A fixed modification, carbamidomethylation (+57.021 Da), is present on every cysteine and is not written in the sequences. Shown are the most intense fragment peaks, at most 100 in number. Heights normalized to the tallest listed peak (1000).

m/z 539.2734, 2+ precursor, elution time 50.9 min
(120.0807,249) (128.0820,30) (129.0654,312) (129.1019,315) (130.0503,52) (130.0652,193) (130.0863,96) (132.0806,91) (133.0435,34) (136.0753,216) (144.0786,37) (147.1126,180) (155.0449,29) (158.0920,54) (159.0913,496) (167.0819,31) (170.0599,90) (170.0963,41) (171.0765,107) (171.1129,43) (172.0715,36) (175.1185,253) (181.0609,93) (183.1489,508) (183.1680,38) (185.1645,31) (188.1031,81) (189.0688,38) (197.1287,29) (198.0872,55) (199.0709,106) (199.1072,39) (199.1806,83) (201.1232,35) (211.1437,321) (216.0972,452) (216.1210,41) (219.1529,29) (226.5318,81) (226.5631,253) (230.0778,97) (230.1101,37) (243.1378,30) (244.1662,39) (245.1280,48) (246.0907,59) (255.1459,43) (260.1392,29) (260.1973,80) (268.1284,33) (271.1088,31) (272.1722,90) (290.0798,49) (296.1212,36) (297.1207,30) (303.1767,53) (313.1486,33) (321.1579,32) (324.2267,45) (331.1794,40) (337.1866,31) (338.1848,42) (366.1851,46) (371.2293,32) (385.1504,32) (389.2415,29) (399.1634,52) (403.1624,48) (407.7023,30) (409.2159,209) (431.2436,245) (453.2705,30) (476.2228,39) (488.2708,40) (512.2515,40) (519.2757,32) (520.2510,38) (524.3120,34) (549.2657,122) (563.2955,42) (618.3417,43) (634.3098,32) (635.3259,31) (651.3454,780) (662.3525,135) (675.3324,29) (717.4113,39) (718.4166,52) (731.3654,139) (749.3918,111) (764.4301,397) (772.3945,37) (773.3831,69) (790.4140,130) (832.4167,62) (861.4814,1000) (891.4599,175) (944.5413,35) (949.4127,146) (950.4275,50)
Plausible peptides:
  WTQLCELK | confident, 99%
Modifications: only the fixed ones
Elemental formula: C48H76N12O14S
Calculated mass: 1076.5325 Da
Precursor error: -0.2 ppm
Bond coverage: 7 of 7
Protein: Uncharacterized protein (Ferpe_1213, H9UCQ8)
Location: 160-167
Neutral mass: 1076.532 Da
Order taken from the database: none
Marked peaks: 147.11 is y1 +K | 260.20 is y2 +L | 389.24 is y3 +E | 549.27 is y4 +C | 662.35 is y5 +L | 790.41 is y6 +Q | 891.46 is y7 +T | 129.10 is y1-H2O | 130.09 is y1-NH3 | 371.23 is y3-H2O | 772.39 is y6-H2O | 773.38 is y6-NH3 | 399.16 is b3-NH3 | 512.25 is b4-NH3 | 260.14 is a2 | 133.04 is imm C(cam) | 159.09 is imm W

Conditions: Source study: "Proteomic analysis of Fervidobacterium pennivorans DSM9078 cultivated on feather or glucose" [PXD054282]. The sample under study is from Fervidobacterium pennivorans DSM 9078. Recorded for this sample: strain: DSM 9078; genome: CP003260. Protease: trypsin. Mass spectrometer: Orbitrap Exploris 480.